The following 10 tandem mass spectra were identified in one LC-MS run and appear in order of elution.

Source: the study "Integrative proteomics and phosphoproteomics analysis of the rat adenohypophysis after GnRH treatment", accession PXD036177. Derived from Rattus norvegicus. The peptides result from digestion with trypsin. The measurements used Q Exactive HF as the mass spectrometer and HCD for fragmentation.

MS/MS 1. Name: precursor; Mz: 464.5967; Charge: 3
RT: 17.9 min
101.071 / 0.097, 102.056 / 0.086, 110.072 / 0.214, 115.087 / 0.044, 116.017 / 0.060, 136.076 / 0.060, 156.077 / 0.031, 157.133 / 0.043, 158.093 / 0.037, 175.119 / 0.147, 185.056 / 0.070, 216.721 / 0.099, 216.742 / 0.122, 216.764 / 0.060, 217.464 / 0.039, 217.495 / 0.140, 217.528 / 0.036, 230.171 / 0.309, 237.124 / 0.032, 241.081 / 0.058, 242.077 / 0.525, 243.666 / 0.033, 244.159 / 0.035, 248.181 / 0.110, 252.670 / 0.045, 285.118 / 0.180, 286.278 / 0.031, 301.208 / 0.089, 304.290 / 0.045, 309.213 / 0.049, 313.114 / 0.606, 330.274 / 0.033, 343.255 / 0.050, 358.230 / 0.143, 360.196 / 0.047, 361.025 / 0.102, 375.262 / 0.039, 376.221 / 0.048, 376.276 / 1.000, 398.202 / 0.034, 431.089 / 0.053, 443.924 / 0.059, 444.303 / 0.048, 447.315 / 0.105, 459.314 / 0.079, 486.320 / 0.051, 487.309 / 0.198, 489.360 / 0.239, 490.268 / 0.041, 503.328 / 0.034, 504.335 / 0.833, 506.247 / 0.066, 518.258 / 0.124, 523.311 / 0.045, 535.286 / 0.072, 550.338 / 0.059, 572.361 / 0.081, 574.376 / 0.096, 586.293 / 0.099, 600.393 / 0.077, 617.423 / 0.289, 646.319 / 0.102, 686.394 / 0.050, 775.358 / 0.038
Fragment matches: 376.28 is y1 +K[+229.1629]; 489.36 is y2 +L; 617.42 is y3 +Q; 309.21 is y3++; 358.23 is b1 +[+229.1629]-Q; 518.26 is b2 +C[+57.0215]; 646.32 is b3 +Q; 775.36 is b4 +E; 600.39 is y3-NH3; 490.27 is a2; 101.07 is immonium Q; 102.06 is immonium E; 230.17 is intact tag
Top hit: [+229.1629]-QC[+57.0215]QEQLK[+229.1629]
Assignment confidence: highly likely
Source protein: Plasmalemma vesicle-associated protein (Plvap, Q9WV78)

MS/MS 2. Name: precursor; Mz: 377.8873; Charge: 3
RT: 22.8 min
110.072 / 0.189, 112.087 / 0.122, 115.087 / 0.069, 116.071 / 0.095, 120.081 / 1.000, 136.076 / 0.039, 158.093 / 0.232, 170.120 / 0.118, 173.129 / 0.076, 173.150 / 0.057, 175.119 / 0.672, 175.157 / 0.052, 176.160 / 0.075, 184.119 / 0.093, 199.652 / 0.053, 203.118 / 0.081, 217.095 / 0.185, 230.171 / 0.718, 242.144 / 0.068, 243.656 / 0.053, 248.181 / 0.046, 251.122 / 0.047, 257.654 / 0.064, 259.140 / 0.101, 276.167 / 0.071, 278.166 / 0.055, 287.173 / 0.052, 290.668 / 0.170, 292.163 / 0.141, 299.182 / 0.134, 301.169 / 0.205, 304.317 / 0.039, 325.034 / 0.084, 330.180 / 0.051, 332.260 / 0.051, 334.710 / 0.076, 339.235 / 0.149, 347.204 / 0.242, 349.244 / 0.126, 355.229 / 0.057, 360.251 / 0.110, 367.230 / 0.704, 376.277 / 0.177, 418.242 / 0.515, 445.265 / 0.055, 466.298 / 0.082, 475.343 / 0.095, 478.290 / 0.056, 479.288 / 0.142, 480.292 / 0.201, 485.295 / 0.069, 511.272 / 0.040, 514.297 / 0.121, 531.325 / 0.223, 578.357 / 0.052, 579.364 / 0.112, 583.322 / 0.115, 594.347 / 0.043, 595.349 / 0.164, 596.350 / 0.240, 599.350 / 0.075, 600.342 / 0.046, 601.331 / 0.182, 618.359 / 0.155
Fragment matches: 175.12 is y1 +R; 276.17 is y2 +T; 347.20 is y3 +A; 418.24 is y4 +A; 531.33 is y5 +L; 618.36 is y6 +S; 367.23 is b1 +[+229.1629]-H; 184.12 is b1++; 514.30 is b2 +F; 257.65 is b2++; 601.33 is b3 +S; 301.17 is b3++; 158.09 is y1-NH3; 259.14 is y2-NH3; 330.18 is y3-NH3; 600.34 is y6-H2O; 583.32 is b3-H2O; 292.16 is b3-H2O++; 339.24 is a1; 110.07 is immonium H; 112.09 is immonium R-NH3; 120.08 is immonium F; 230.17 is intact tag
Top hit: [+229.1629]-HFSLAATR
Assignment confidence: almost certain
Source protein: Tropomodulin 3 (Tmod3, F7F0R0)

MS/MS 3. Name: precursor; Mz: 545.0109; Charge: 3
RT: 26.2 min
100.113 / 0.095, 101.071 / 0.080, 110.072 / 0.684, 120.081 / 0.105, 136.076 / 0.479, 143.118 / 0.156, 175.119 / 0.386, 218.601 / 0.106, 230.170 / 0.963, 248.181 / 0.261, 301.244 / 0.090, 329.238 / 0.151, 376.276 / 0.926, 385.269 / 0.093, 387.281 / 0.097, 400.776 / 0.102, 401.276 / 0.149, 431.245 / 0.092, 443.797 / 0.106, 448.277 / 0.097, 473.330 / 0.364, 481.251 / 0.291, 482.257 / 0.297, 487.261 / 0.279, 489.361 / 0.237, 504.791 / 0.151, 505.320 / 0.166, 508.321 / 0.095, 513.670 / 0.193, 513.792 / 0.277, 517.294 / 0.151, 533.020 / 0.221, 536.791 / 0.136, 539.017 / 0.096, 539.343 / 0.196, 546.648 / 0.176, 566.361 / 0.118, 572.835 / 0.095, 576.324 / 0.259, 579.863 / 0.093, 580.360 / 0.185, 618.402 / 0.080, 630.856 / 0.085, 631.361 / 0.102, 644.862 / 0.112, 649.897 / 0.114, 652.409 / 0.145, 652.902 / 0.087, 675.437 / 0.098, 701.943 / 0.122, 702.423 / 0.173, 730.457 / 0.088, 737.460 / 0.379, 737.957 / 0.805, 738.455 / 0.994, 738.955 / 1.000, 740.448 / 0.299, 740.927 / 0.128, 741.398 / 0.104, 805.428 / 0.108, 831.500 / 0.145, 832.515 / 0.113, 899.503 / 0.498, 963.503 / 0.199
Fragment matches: 376.28 is y1 +K[+229.1629]; 489.36 is y2 +L; 618.40 is y3 +E; 652.90 is y7++; 329.24 is b1 +[+229.1629]-V; 443.80 is b4++ +K[+229.1629]AE; 508.32 is b5++ +E; 572.84 is b6++ +E; 301.24 is a1; 230.17 is intact tag
Top hit: [+229.1629]-VK[+229.1629]AEEELK[+229.1629]
Assignment confidence: highly likely
Source protein: UPF2, regulator of nonsense mediated mRNA decay (Upf2, A0ABK0L3P4)

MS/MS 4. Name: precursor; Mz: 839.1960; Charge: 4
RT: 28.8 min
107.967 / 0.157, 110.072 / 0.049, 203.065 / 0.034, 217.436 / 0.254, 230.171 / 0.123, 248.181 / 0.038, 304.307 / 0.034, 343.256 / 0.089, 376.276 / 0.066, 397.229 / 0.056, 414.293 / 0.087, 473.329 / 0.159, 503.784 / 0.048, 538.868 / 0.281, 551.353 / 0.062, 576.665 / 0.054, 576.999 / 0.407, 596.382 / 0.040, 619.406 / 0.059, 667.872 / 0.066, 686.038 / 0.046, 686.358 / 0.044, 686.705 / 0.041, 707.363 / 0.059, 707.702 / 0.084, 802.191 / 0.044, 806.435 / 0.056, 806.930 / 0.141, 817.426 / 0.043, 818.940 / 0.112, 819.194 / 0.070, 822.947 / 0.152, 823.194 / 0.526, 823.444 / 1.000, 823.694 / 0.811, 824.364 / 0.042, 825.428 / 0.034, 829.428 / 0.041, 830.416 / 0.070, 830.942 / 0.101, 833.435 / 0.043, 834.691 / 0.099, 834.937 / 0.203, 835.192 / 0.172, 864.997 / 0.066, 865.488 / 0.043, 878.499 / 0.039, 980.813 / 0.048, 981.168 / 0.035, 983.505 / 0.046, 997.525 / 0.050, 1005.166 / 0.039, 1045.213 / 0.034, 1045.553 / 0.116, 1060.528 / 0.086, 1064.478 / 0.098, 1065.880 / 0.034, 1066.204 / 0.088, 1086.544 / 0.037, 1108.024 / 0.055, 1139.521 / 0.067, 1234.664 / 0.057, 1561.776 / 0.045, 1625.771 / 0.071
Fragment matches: 376.28 is y1 +K[+229.1629]; 473.33 is y2 +P; 538.87 is y5++ +FVK[+229.1629]; 596.38 is y6++ +D; 865.00 is y10++; 577.00 is y10+++; 1060.53 is y13++ +M[+15.9949]ED; 707.36 is y13+++; 980.81 is y21+++; 343.26 is b1 +[+229.1629]-L; 414.29 is b2 +A; 551.35 is b3 +H; 397.23 is b6++ +GGQ; 503.78 is b8++ +VN; 1234.66 is b10 +LD; 1625.77 is b13 +M[+15.9949]ED; 1139.52 is b18++; 1561.78 is b13-CH4SO; 823.19 is prec-CH4SO++++; 834.69 is prec-H2O++++; 834.94 is prec-NH3++++; 110.07 is immonium H; 230.17 is intact tag; 707.70 is y13+++ 13C; 823.44 is prec-CH4SO++++ 13C; 823.69 is prec-CH4SO++++ 13C2; 835.19 is prec-NH3++++ 13C
Top hit: [+229.1629]-LAHGGQVNLDM[+15.9949]EDHRDEDFVK[+229.1629]PK[+229.1629]
Assignment confidence: almost certain
Source protein: NSFL1 cofactor p47 (Nsfl1c, O35987)

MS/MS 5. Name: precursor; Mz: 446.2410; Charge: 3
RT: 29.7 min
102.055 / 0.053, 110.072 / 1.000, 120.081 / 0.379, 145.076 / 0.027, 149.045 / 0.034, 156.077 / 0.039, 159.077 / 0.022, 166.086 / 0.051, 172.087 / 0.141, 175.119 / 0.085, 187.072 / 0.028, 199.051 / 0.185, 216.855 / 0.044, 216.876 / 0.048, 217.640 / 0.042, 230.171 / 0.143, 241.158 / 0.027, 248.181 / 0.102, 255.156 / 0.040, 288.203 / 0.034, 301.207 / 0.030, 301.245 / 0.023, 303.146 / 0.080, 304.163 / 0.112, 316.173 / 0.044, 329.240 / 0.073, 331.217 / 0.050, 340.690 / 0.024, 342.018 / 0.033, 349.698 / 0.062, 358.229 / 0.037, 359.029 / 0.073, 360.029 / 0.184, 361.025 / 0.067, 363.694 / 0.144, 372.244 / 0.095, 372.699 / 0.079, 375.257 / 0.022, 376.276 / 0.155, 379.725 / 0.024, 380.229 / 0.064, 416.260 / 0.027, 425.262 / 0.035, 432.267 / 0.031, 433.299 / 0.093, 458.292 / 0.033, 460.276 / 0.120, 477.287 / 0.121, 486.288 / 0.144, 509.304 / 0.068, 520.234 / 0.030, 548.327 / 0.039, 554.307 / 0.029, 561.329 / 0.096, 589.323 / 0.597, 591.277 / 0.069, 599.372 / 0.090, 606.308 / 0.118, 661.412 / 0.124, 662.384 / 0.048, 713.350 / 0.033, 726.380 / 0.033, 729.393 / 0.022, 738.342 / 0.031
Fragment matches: 175.12 is y1 +R; 304.16 is y2 +E; 520.23 is y4 +TD; 591.28 is y5 +A; 738.34 is y6 +F; 358.23 is b2 +[+229.1629]-GA; 486.29 is b3 +Q; 599.37 is b4 +L; 458.29 is a3; 102.06 is immonium E; 120.08 is immonium F; 230.17 is intact tag
Top hit: [+229.1629]-GAQLFATDER
Assignment confidence: almost certain
Source protein: tRNA N6-adenosine threonylcarbamoyltransferase (Osgep, Q9WVS2)

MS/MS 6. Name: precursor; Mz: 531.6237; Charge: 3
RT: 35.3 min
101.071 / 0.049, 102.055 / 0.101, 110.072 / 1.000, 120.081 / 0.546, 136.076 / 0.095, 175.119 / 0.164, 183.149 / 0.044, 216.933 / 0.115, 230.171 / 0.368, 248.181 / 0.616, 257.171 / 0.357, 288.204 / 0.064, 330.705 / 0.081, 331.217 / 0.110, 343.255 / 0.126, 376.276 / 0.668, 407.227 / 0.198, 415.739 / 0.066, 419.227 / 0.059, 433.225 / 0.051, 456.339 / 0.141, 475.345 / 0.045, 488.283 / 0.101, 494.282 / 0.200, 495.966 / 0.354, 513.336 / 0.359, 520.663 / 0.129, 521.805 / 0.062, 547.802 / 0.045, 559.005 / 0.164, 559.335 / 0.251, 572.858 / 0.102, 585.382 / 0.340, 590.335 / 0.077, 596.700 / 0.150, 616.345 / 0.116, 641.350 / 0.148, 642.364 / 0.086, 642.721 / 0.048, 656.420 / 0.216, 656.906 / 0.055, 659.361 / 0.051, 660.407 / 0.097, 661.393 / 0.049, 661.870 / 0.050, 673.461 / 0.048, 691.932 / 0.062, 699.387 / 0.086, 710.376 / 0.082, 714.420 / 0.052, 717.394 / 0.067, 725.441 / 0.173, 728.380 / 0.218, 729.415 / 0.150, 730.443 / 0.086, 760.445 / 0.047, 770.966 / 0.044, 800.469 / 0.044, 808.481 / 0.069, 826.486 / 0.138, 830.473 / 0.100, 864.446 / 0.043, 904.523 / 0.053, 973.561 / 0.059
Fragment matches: 175.12 is y1 +R; 488.28 is y4 +AIE; 729.42 is y6 +LQ; 343.26 is b1 +[+229.1629]-I; 559.34 is b3 +TD; 616.35 is b4 +G; 717.39 is b5 +T; 864.45 is b6 +M[+15.9949]; 699.39 is b5-H2O; 101.07 is immonium Q; 102.06 is immonium E; 230.17 is intact tag
Top hit: [+229.1629]-ITDGTM[+15.9949]LQAIER
Assignment confidence: highly likely
Source protein: Coatomer subunit gamma-2 (Copg2, D4ABY2)

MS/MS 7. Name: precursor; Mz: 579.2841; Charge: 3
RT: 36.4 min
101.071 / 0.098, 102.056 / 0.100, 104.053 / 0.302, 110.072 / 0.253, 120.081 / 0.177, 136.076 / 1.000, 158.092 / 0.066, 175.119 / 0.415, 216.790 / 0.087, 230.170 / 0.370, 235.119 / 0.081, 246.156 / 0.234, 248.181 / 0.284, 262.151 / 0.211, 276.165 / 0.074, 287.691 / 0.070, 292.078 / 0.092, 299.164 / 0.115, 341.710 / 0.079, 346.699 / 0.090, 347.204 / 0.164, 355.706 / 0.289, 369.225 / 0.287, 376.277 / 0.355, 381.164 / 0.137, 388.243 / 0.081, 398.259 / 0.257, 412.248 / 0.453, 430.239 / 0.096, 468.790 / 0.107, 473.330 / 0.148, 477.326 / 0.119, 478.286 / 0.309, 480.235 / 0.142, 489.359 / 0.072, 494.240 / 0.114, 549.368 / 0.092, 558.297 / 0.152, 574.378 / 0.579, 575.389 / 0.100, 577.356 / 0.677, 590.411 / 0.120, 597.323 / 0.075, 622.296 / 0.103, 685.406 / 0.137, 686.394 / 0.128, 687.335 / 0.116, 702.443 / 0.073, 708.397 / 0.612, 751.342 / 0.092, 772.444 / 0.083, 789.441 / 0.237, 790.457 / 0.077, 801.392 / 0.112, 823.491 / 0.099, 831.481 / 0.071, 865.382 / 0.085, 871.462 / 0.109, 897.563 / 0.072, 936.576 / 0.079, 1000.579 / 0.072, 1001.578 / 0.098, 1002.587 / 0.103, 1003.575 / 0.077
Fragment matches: 175.12 is y1 +R; 276.17 is y2 +T; 347.20 is y3 +A; 494.24 is y4 +M[+15.9949]; 622.30 is y5 +Q; 751.34 is y6 +E; 865.38 is y7 +N; 478.29 is b2 +[+229.1629]-FT; 577.36 is b3 +V; 708.40 is b4 +M; 871.46 is b5 +Y; 158.09 is y1-NH3; 430.24 is y4-CH4SO; 558.30 is y5-CH4SO; 101.07 is immonium Q; 102.06 is immonium E; 104.05 is immonium M; 120.08 is immonium F; 136.08 is immonium Y; 230.17 is intact tag
Top hit: [+229.1629]-FTVMYNEQM[+15.9949]ATR
Assignment confidence: almost certain

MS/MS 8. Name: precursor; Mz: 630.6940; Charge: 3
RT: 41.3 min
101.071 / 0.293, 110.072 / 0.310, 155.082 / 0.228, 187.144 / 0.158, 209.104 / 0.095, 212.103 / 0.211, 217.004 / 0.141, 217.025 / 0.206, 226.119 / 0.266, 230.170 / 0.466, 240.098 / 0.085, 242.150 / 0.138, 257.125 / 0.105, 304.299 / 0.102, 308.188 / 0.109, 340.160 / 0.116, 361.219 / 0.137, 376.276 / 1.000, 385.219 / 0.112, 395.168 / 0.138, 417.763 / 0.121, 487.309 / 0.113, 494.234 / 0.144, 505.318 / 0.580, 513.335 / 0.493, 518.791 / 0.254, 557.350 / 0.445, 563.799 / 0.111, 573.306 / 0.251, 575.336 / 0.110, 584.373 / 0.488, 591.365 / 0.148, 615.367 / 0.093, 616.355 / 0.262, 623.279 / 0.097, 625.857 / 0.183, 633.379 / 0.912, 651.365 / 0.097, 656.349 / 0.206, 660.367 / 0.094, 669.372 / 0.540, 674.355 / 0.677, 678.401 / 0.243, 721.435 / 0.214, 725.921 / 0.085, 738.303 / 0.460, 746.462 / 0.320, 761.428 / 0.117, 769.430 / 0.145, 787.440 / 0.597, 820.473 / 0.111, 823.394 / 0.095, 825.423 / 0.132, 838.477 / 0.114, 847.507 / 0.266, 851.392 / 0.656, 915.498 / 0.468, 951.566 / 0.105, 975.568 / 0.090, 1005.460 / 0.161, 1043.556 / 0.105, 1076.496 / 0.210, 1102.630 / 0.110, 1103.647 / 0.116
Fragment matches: 376.28 is y1 +K[+229.1629]; 505.32 is y2 +E; 633.38 is y3 +Q; 746.46 is y4 +I; 847.51 is y5 +T; 975.57 is y6 +Q; 573.31 is b3 +[+229.1629]-DVE; 674.36 is b4 +T; 787.44 is b5 +L; 915.50 is b6 +Q; 1043.56 is b7 +Q; 487.31 is y2-H2O; 615.37 is y3-H2O; 616.36 is y3-NH3; 308.19 is y3-H2O++; 656.35 is b4-H2O; 769.43 is b5-H2O; 242.15 is internal LQ; 257.13 is internal QQ; 101.07 is immonium Q; 230.17 is intact tag
Top hit: [+229.1629]-DVETLQQTIQEK[+229.1629]
Assignment confidence: almost certain
Source protein: Golgin B1 (Golgb1, G3V6A8)

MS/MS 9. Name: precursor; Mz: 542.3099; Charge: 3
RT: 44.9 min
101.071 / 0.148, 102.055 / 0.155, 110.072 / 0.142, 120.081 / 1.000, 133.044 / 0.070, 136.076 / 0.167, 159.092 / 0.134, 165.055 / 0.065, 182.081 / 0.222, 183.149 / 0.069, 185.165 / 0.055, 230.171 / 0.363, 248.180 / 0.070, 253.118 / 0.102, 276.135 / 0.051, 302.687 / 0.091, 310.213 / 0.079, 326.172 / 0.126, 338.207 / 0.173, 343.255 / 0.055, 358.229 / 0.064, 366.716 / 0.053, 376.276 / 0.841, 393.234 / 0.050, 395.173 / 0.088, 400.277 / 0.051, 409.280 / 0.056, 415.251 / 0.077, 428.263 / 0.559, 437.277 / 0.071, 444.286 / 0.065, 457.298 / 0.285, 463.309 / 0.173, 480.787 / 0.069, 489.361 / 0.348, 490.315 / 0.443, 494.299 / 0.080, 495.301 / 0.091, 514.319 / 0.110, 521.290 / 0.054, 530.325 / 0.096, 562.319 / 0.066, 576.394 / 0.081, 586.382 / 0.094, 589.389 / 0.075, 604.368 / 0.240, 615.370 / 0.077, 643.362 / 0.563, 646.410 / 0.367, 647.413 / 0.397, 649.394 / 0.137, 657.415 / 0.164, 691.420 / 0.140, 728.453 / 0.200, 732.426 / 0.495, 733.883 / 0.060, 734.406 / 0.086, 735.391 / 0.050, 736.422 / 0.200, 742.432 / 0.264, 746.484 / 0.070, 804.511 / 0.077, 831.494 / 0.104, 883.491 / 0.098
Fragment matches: 376.28 is y1 +K[+229.1629]; 489.36 is y2 +I; 649.39 is y3 +C[+57.0215]; 736.42 is y4 +S; 883.49 is y5 +F; 400.28 is b2 +[+229.1629]-AV; 514.32 is b3 +N; 643.36 is b4 +E; 742.43 is b5 +V; 615.37 is a4; 102.06 is immonium E; 120.08 is immonium F; 133.04 is immonium C(cam); 230.17 is intact tag
Top hit: [+229.1629]-AVNEVFSC[+57.0215]IK[+229.1629]
Assignment confidence: almost certain
Source protein: F-box protein 38 (Fbxo38, D3ZIK8)

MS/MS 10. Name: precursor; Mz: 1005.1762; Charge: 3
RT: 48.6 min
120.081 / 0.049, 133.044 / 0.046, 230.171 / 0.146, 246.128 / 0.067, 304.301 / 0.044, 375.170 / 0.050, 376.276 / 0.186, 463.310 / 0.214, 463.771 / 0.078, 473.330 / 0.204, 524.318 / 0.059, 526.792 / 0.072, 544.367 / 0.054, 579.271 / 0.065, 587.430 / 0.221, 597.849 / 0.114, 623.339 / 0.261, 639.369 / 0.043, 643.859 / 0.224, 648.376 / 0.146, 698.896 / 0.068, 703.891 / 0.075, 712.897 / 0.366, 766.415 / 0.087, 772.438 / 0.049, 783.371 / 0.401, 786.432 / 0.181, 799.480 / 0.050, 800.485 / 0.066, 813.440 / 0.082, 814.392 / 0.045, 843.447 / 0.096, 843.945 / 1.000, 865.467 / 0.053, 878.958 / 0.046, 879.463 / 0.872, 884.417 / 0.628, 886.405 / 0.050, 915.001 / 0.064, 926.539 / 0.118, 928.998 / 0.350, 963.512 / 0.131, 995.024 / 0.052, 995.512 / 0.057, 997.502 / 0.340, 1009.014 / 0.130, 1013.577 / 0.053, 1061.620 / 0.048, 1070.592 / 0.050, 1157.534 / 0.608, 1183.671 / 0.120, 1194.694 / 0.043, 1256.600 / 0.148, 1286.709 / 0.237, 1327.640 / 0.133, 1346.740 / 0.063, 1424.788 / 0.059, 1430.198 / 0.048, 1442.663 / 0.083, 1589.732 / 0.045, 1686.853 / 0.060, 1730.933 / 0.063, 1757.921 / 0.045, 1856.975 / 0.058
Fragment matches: 376.28 is y1 +K[+229.1629]; 463.31 is y2 +S; 623.34 is y3 +C[+57.0215]; 783.37 is y4 +C[+57.0215]; 884.42 is y5 +T; 997.50 is y6 +L; 1157.53 is y7 +C[+57.0215]; 579.27 is y7++; 1256.60 is y8 +V; 1327.64 is y9 +A; 1442.66 is y10 +D; 1589.73 is y11 +F; 587.43 is b1 +[+229.1629]-K[+229.1629]; 524.32 is b5++; 1194.69 is b6 +F; 597.85 is b6++; 648.38 is b7++ +T; 1424.79 is b8 +E; 712.90 is b8++; 786.43 is b9++ +F; 843.95 is b10++ +D; 1757.92 is b11 +A; 879.46 is b11++; 1856.98 is b12 +V; 929.00 is b12++; 1009.01 is b13++ +C[+57.0215]; 639.37 is b7-H2O++; 703.89 is b8-H2O++; 375.17 is internal C[+57.0215]LT; 120.08 is immonium F; 133.04 is immonium C(cam); 230.17 is intact tag
Top hit: [+229.1629]-K[+229.1629]PESFFTEFDAVC[+57.0215]LTC[+57.0215]C[+57.0215]SK[+229.1629]
Assignment confidence: almost certain